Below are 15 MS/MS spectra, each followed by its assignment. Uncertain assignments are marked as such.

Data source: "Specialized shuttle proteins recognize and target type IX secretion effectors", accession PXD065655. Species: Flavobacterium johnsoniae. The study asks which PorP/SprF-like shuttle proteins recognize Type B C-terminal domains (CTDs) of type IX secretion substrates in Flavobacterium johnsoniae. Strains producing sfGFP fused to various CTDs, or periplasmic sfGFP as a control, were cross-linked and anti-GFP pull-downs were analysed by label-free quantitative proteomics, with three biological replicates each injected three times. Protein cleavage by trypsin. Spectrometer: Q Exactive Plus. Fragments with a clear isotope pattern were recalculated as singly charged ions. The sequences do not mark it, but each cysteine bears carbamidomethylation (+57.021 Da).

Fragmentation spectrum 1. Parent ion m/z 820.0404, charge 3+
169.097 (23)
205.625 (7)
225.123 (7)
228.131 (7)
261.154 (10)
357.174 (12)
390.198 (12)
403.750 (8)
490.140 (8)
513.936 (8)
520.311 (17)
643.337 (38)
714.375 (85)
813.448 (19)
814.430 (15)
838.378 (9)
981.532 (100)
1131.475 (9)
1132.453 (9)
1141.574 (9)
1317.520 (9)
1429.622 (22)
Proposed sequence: DSDGDSLLDNVDACPAVAGPVENK
Estimated probability: 0.90
Mods: only the fixed ones
Calculated mass: 2457.0966 Da
Matched intensity: 70%
Source protein: Thrombospondin type 3 repeat-containing protein (SAMN05444388_10561, A0A1M5NM96)
Interpreted peaks: 169.10 -> internal PA | 228.13 -> internal VAG | 261.15 -> y2 | 390.20 -> y3 | 490.14 -> b5 | 643.34 -> y6 | 714.38 -> y7 | 813.45 -> y8 | 981.53 -> y10 | 1131.48 -> b11

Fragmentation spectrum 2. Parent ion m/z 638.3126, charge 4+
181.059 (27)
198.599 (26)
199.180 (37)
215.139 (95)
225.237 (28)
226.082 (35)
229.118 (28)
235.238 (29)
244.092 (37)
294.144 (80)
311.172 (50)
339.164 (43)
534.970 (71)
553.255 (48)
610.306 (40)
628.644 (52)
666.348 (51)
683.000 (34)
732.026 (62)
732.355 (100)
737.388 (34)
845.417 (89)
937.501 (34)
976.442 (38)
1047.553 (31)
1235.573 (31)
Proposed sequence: ENIFYGHSGDVLGSHSIALYNEK
Estimated probability: 0.90
Mods: none
Calculated mass: 2549.2187 Da
Matched intensity: 50%
Source protein: Beta-lactamase (Fjoh_2105, A5FI36)
Interpreted peaks: 226.08 -> b2-H2O | 244.09 -> b2 | 339.16 -> b3-H2O | 553.26 -> y4 | 628.64 -> y18³⁺ | 666.35 -> y5 | 683.00 -> y19³⁺ | 732.03 -> y20³⁺ | 732.36 -> y20³⁺ M+1 | 737.39 -> y6 | 845.42 -> y16²⁺ | 937.50 -> y8

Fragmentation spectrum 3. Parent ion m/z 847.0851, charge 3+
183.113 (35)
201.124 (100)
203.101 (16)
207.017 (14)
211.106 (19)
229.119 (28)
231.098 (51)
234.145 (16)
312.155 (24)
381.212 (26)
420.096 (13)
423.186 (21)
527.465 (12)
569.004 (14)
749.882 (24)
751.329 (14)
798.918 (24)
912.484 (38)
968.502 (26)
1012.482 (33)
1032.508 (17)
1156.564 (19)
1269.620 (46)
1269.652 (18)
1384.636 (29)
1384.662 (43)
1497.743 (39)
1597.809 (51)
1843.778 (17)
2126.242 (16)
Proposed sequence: EVTEEQQVVIDEKDSTTAGVFSK
Estimated probability: 0.90
Mods: none
Calculated mass: 2538.2337 Da
Matched intensity: 62%
Source protein: Tetratricopeptide repeat-containing protein (SAMN05444388_103196, A0A1M5KUA8)
Interpreted peaks: 201.12 -> a2 | 203.10 -> internal TT | 211.11 -> b2-H2O | 229.12 -> b2 | 231.10 -> internal TE | 234.15 -> y2 | 312.16 -> b3-H2O | 381.21 -> y3 | 798.92 -> y15²⁺ | 912.48 -> y17²⁺ | 1012.48 -> y10 | 1032.51 -> y19-NH3²⁺ | 1269.62 -> y12 | 1384.66 -> y13 | 1497.74 -> y14

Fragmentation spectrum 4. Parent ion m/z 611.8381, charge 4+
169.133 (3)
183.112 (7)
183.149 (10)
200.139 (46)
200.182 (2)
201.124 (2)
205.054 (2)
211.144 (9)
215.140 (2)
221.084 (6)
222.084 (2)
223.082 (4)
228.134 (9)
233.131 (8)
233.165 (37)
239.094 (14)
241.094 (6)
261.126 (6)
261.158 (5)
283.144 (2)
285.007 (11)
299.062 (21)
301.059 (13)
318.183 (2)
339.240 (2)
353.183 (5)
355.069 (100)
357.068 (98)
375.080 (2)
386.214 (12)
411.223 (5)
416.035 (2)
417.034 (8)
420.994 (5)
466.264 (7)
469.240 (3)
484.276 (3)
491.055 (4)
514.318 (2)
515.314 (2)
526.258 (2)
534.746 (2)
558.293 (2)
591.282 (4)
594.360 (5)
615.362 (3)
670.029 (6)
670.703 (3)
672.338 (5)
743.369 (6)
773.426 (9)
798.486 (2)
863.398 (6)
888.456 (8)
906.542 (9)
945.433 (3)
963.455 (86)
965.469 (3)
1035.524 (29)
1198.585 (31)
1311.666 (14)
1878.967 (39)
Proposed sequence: NLPLKPLGSNVLYFDGTTKPNR
Estimated probability: 0.90
Mods: none
Calculated mass: 2443.3223 Da
Matched intensity: 27%
Source protein: DUF4846 domain-containing protein (SAMN05444388_11099, A0A1M5SRJ3)
Interpreted peaks: 200.14 -> a2 | 228.13 -> b2 | 339.24 -> internal PLK | 386.21 -> y3 | 469.24 -> internal PLGSN | 591.28 -> y10-NH3²⁺ | 615.36 -> y5 | 773.43 -> y7 | 888.46 -> y8 | 1035.52 -> y9 | 1198.59 -> y10 | 1311.67 -> y11 | 1878.97 -> y17

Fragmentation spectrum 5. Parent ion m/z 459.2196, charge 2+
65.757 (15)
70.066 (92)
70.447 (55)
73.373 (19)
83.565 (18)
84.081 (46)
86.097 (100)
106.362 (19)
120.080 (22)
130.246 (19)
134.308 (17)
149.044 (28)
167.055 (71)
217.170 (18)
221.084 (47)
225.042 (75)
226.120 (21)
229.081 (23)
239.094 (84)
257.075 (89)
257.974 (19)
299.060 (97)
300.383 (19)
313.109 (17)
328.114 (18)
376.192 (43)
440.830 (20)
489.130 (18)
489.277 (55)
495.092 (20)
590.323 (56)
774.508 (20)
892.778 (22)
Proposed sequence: (-17.03)-QESTQVSR
Estimated probability: 0.90
Mods: cyclisation to pyroglutamate on the N-terminus
Calculated mass: 916.4250 Da
Matched intensity: 10%
Source protein: (2Fe-2S)-binding protein (BKM63_22435, A0A1J7CDI4)
Interpreted peaks: 328.11 -> b3 | 489.28 -> y4 | 590.32 -> y5

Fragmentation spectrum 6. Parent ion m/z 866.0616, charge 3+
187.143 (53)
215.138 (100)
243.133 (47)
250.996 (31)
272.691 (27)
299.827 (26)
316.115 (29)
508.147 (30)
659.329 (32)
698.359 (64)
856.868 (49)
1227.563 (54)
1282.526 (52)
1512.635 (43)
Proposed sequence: ITLEADEIAQTESYDEESLHM(+15.99)R
Estimated probability: 0.60
Interpreted peaks: 187.14 -> a2 | 215.14 -> b2 | 243.13 -> internal LE | 316.12 -> internal EAD | 659.33 -> y5 | 1282.53 -> y10 | 1512.64 -> y12

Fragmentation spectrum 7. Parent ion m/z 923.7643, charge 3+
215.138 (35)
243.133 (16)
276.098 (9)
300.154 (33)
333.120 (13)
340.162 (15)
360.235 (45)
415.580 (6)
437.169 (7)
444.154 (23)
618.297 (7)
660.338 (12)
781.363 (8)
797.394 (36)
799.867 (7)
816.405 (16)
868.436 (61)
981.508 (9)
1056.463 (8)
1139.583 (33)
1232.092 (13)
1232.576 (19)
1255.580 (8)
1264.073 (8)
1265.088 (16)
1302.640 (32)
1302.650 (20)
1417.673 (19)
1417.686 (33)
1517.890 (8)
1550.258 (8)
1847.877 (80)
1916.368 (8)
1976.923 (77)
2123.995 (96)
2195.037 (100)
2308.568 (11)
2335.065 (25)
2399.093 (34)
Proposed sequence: IEGAGM(+15.99)AFESETIDYGTIAHNADGKR
Estimated probability: 0.99
Mods: oxidation on M6
Calculated mass: 2768.2712 Da
Matched intensity: 76%
Source protein: DUF1573 domain-containing protein (Fjoh_1722, A5FJ62)
Interpreted peaks: 215.14 -> a2 | 243.13 -> b2 | 276.10 -> internal AGM(+15.99) | 300.15 -> b3 | 333.12 -> internal GAGM(+15.99) | 360.24 -> y3 | 660.34 -> y6 | 797.39 -> y7 | 816.41 -> y15²⁺ | 868.44 -> y8 | 981.51 -> y9 | 1139.58 -> y11 | 1255.58 -> y24-NH3²⁺ | 1264.07 -> y24²⁺ | 1302.65 -> y12 | 1417.69 -> y13 | 1847.88 -> y17 | 1976.92 -> y18 | 2124.00 -> y19 | 2195.04 -> y20 | 2399.09 -> y22

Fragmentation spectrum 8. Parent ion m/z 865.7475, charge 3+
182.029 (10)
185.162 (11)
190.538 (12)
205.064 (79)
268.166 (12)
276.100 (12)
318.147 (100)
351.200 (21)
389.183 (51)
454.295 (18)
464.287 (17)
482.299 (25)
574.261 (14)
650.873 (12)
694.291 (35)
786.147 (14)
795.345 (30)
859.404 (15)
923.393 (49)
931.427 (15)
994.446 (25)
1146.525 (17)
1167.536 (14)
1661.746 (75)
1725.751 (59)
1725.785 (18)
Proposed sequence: GM(+15.99)LAPGITLPGSFGQSAAQTNSGNM(+15.99)R
Estimated probability: 0.90
Mods: oxidation on M2 and oxidation on M25
Calculated mass: 2594.2217 Da
Matched intensity: 75%
Interpreted peaks: 205.06 -> b2 | 268.17 -> internal PGI | 318.15 -> b3 | 389.18 -> b4 | 482.30 -> internal PGITL | 574.26 -> internal PGSFGQ | 694.29 -> y6 | 795.35 -> y7 | 859.40 -> y8-CH4SO | 923.39 -> y8 | 994.45 -> y9 | 1661.75 -> y17-CH4SO | 1725.75 -> y17

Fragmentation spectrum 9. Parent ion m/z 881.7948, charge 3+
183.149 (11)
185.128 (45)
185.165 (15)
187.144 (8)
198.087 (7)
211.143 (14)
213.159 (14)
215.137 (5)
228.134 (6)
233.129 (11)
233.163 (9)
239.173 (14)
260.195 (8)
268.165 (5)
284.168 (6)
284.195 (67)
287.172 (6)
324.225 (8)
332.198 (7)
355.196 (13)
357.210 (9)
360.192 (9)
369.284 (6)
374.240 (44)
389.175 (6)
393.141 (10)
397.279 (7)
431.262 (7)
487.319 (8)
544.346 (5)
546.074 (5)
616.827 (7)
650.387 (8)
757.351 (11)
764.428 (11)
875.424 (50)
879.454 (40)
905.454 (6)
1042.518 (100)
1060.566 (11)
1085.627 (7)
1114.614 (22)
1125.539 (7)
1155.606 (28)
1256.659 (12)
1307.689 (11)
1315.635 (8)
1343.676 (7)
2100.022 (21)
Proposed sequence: IAVLFPEKDTWSTLYDNYINLK
Estimated probability: 0.99
Mods: none
Calculated mass: 2642.3632 Da
Matched intensity: 71%
Source protein: Lipoprotein (Fjoh_3635, A5FDR6)
Interpreted peaks: 185.13 -> b2 | 185.17 -> internal VL-CO | 187.14 -> internal TL-CO | 213.16 -> internal VL | 215.14 -> internal TL | 228.13 -> internal IN | 260.20 -> y2 | 284.20 -> b3 | 355.20 -> internal PEK | 357.21 -> y3-NH3 | 369.28 -> a4 | 374.24 -> y3 | 393.14 -> internal YDN | 397.28 -> b4 | 431.26 -> internal AVLF | 487.32 -> y4 | 544.35 -> b5 | 650.39 -> y5 | 757.35 -> internal PEKDTW | 764.43 -> y6 | 879.45 -> y7 | 1042.52 -> y8 | 1114.61 -> b10 | 1155.61 -> y9 | 1256.66 -> y10 | 1343.68 -> y11 | 2100.02 -> y17

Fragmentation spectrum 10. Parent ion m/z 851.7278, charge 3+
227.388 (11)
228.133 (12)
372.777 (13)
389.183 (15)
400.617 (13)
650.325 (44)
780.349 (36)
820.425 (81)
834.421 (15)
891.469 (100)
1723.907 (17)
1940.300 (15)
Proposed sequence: VDEDGGITLTNCCQVAGLGGTPYR
Estimated probability: 0.60
Interpreted peaks: 228.13 -> internal QV | 650.33 -> y6 | 820.43 -> y8 | 891.47 -> y9

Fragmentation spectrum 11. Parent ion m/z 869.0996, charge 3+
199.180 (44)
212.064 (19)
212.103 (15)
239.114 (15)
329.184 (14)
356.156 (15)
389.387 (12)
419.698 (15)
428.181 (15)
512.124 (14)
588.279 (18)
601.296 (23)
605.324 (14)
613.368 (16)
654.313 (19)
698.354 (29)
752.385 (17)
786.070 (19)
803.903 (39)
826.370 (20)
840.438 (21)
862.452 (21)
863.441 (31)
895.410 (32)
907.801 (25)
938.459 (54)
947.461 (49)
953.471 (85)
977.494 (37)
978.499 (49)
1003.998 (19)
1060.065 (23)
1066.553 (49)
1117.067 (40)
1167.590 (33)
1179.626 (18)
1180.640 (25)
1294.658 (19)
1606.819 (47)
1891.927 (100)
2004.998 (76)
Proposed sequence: GSQTNLLGNNPSQDLINSFSNEKK
Estimated probability: 0.90
Mods: none
Calculated mass: 2604.2780 Da
Matched intensity: 47%
Source protein: Acetyl esterase/lipase (SAMN05444388_10722, A0A1M5QG71)
Interpreted peaks: 212.10 -> internal NP | 329.18 -> internal TNL | 356.16 -> b4-H2O | 601.30 -> b6 | 605.32 -> y5 | 752.39 -> y6 | 803.90 -> y14²⁺ | 863.44 -> precursor-NH3³⁺ | 953.47 -> y8 | 1066.55 -> y9 | 1179.63 -> y10 | 1180.64 -> y10 M+1 | 1294.66 -> y11 | 1606.82 -> y14 | 1891.93 -> y17 | 2005.00 -> y18

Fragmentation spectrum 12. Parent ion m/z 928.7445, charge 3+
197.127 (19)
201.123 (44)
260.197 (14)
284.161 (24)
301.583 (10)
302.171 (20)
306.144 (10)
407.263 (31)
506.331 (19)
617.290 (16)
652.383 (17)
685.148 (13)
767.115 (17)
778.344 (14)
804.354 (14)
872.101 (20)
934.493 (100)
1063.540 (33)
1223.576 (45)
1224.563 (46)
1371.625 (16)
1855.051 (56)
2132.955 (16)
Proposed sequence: SLTFGEEGPTTM(+15.99)M(+15.99)FCEGGGEQVFLK
Estimated probability: 0.90
Mods: oxidation on M12 and oxidation on M13
Calculated mass: 2783.2129 Da
Matched intensity: 58%
Source protein: Heat shock protein HslJ (SAMN05444388_103260, A0A1M5KY07)
Interpreted peaks: 201.12 -> b2 | 260.20 -> y2 | 284.16 -> b3-H2O | 302.17 -> b3 | 306.14 -> internal TFG | 407.26 -> y3 | 506.33 -> y4 | 617.29 -> b6-H2O | 934.49 -> y9 | 1063.54 -> y10 | 1223.58 -> y11

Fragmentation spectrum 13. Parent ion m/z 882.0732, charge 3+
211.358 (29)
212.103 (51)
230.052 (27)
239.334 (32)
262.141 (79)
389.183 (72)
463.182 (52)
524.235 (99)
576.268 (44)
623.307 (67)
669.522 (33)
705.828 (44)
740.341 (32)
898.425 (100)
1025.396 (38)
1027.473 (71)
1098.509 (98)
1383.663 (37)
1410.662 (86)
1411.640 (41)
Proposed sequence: IDFEALNEGSASPNTAEFQVFDDK
Estimated probability: 0.90
Mods: none
Calculated mass: 2643.1977 Da
Matched intensity: 73%
Interpreted peaks: 212.10 -> internal PN | 262.14 -> y2 | 463.18 -> internal DFEA | 524.24 -> y4 | 576.27 -> b5 | 623.31 -> y5 | 705.83 -> y12²⁺ | 740.34 -> y13-H2O²⁺ | 898.43 -> y7 | 1027.47 -> y8 | 1098.51 -> y9 | 1410.66 -> y12

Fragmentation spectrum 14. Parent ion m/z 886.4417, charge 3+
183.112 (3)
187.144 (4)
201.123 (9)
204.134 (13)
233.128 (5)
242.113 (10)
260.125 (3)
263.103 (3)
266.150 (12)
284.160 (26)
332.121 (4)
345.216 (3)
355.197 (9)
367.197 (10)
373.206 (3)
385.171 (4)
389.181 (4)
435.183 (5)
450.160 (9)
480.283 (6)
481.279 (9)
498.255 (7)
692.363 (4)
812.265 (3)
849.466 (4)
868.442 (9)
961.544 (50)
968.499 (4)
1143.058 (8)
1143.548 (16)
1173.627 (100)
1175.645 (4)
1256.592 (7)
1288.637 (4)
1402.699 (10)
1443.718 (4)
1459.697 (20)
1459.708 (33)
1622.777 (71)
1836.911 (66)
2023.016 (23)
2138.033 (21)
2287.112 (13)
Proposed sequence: LSTAFDSVTLYGNDPDLRPDIYGK
Estimated probability: 0.99
Mods: none
Calculated mass: 2656.3021 Da
Matched intensity: 82%
Source protein: Fused isobutyryl-CoA mutase (icmF, A0A1J7CIH4)
Interpreted peaks: 183.11 -> b2-H2O | 201.12 -> b2 | 204.13 -> y2 | 242.11 -> internal STA-H2O | 260.13 -> internal STA | 263.10 -> internal FD | 284.16 -> b3-H2O | 345.22 -> a4 | 355.20 -> b4-H2O | 367.20 -> y3 | 373.21 -> b4 | 450.16 -> internal YGND | 480.28 -> y4 | 481.28 -> y8²⁺ | 692.36 -> y6 | 868.44 -> y15²⁺ | 961.54 -> y8 | 968.50 -> y17²⁺ | 1143.06 -> y20²⁺ | 1173.63 -> y10 | 1288.64 -> y11 | 1402.70 -> y12 | 1459.71 -> y13 | 1622.78 -> y14 | 1836.91 -> y16 | 2023.02 -> y18 | 2138.03 -> y19

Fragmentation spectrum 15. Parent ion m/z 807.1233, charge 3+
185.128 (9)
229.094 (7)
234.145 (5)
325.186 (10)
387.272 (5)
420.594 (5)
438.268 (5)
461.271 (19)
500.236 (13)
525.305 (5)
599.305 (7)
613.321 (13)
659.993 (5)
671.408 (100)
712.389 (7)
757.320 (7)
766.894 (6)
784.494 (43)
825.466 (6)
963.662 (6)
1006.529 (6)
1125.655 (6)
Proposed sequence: IAEEGIVLLQNNNNILPINLSK
Estimated probability: 0.90
Mods: none
Calculated mass: 2418.3482 Da
Matched intensity: 84%
Interpreted peaks: 185.13 -> b2 | 229.09 -> internal NN | 234.15 -> y2 | 325.19 -> internal PIN | 438.27 -> internal NILP | 461.27 -> y4 | 500.24 -> b5 | 525.31 -> internal PINLS | 613.32 -> b6 | 671.41 -> y6 | 712.39 -> b7 | 784.49 -> y7 | 825.47 -> b8 | 1125.66 -> y10